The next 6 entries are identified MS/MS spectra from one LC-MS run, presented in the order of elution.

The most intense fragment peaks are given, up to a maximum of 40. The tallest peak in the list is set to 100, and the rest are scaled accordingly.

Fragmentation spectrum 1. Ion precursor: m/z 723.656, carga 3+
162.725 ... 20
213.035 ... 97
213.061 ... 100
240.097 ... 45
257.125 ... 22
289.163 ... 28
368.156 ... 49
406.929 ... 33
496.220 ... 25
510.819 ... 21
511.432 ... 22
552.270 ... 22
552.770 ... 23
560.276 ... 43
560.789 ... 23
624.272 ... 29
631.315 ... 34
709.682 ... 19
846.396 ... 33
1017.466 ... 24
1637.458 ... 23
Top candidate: [-17.0265]-QQQQQQQASGGGGGGGTAEAAGGR (0.90)
Modifications: cyclisation to pyroglutamate on the N-terminus
Formula: C83H133N33O36
Calculated monoisotopic mass: 2167.9591 Da
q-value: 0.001
Source protein: Aminotransferase class I/classII large domain-containing protein (CHLRE_14g608700v5, A0A2K3CX34)
Location: 256-279
Order taken from the database: Q1-Q2, Q6-G11, G15-T17, E19-A21, G22-R24
Fragment ions:
- 240.097: b2
- 257.125: QQ internal
- 289.163: y3
- 368.156: b3
- 496.220: b4
- 560.276: y6
- 624.272: b5
- 631.315: y7
- 846.396: y10
- 1017.466: y13

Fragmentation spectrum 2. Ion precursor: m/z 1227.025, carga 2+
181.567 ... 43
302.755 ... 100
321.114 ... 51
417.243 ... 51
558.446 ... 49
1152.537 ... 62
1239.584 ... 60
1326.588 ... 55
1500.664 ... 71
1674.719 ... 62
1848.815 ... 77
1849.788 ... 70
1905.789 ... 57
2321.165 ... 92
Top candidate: AGASSSSGSSSSSSSSGSGSSSSSVELR (0.90)
Modifications: none
Formula: C90H153N31O49
Calculated monoisotopic mass: 2452.0433 Da
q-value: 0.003
Source protein: magnesium chelatase (CHLRE_11g477625v5, A0A2K3D8F4)
Location: 1070-1097
Order taken from the database: A1-S7, G17-V25, E26-R28
Fragment ions:
- 417.243: y3
- 1152.537: y12
- 1239.584: y13
- 1326.588: y14
- 1500.664: y16
- 1674.719: y18
- 1848.815: y20
- 1905.789: y21

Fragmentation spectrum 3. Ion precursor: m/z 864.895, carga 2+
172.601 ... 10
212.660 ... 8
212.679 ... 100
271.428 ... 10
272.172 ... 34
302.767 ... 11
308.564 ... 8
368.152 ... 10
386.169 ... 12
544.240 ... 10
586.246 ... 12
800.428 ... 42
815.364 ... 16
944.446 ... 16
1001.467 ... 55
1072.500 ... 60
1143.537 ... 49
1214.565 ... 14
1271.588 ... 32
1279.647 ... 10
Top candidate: AEEGAGAAAGGGGGVESEPR (0.90)
Modifications: none
Formula: C68H109N23O30
Calculated monoisotopic mass: 1727.7711 Da
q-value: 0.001
Source protein: UDP-glucose:glycoprotein glucosyltransferase (CHLRE_05g233303v5, A0A2K3DRT8)
Location: 505-524
Order taken from the database: A1-A5, G11-E18, P19-R20
Fragment ions:
- 272.172: y2
- 586.246: b7
- 944.446: y10
- 1001.467: y11
- 1072.500: y12
- 1143.537: y13
- 1214.565: y14
- 1271.588: y15

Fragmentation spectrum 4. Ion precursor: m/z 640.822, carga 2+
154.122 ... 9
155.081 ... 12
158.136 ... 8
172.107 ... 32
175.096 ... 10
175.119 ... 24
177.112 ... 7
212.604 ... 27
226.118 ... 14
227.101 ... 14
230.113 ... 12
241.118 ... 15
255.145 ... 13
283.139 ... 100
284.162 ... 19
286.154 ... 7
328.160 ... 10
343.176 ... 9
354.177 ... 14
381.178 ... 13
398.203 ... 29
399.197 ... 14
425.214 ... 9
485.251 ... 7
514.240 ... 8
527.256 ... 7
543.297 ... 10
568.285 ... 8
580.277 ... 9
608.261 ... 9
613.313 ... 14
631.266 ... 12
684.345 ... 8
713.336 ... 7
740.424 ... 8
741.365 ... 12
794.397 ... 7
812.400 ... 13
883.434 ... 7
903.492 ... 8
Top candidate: VWGAAGAAGAAPGQP (0.99)
Modifications: none
Formula: C57H85N17O17
Calculated monoisotopic mass: 1279.6309 Da
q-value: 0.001
Source protein: thiamine diphosphokinase (CHLRE_01g040050v5, A0A2K3E7B3)
Location: 429-443
Order taken from the database: V1-W2, G6-A7, P12-P15
Fragment ions:
- 226.118: y2-H2O
- 227.101: y2-NH3
- 283.139: y3-H2O
- 286.154: b2
- 343.176: b3
- 354.177: APGQ internal
- 381.178: y4-NH3
- 398.203: y4
- 485.251: b5
- 580.277: y7-NH3
- 613.313: b7
- 684.345: b8
- 741.365: b9
- 794.397: b10-H2O
- 812.400: b10
- 883.434: b11

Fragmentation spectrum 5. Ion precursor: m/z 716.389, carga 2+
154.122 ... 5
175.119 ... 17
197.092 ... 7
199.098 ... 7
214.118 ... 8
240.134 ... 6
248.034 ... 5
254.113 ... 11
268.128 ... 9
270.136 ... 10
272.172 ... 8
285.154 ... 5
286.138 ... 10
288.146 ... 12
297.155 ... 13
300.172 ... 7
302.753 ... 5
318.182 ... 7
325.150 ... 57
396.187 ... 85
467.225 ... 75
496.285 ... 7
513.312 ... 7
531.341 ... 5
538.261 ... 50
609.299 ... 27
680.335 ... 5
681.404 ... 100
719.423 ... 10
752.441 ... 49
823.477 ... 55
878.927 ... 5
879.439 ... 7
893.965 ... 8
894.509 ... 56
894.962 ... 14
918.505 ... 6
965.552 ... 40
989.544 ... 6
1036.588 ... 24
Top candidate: [-17.0265]-QAAAAAAAAAPAPAAVR (0.99)
Modifications: cyclisation to pyroglutamate on the N-terminus
Formula: C62H102N20O19
Calculated monoisotopic mass: 1430.7630 Da
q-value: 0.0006
Source protein: SCD domain-containing protein (CHLRE_17g736400v5, A0A2K3CRF0)
Location: 1809-1825
Order taken from the database: Q1-A3, P11-A12, P13-V16
Fragment ions:
- 175.119: y1
- 214.118: AAA internal
- 240.134: AAP internal
- 254.113: b3
- 285.154: AAAA internal
- 297.155: a4
- 325.150: b4
- 396.187: b5
- 467.225: b6
- 496.285: y5-NH3
- 513.312: y5
- 538.261: b7
- 609.299: b8
- 680.335: b9
- 681.404: y7
- 752.441: y8
- 823.477: y9
- 894.509: y10
- 965.552: y11
- 1036.588: y12

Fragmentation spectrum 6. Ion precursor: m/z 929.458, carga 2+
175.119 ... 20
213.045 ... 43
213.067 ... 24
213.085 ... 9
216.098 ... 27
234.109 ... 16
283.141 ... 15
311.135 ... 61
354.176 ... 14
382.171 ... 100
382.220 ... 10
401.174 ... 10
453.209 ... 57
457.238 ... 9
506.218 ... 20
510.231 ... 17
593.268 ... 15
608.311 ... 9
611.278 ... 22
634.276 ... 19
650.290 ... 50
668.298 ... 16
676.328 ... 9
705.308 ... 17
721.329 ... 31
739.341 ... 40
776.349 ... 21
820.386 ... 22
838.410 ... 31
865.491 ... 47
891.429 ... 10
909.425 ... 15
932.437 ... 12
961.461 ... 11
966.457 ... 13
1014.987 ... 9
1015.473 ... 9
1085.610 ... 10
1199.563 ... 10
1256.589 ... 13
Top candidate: QAGAAAGTGAVAGVAAGAGAGSQS (0.90)
Modifications: none
Formula: C74H124N26O30
Calculated monoisotopic mass: 1856.8977 Da
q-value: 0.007
Source protein: Uncharacterized protein (CHLRE_01g032750v5, A8HQP3)
Location: 161-184
Order taken from the database: Q1-A12, G13-V14, G17-A18, G19-S22, Q23-S24
Fragment ions:
- 216.098: y2-H2O
- 234.109: y2
- 311.135: b4-NH3
- 382.171: b5-NH3
- 453.209: b6-NH3
- 506.218: y6
- 510.231: b7-NH3
- 611.278: b8-NH3
- 634.276: y8
- 668.298: b9-NH3
- 705.308: y9
- 776.349: y10
- 932.437: y12
- 966.457: b13-NH3

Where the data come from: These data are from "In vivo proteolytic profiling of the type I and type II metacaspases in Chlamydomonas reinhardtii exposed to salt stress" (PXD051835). Derived from Chlamydomonas reinhardtii. Recorded for this sample: material: cells; extract: N-terminal peptides enriched by strong cation exchange; mix: wild type (light label) and metacaspase mutant (heavy label). The sample was digested using trypsin. Note that the data were acquired on Q Exactive HF with HCD fragmentation.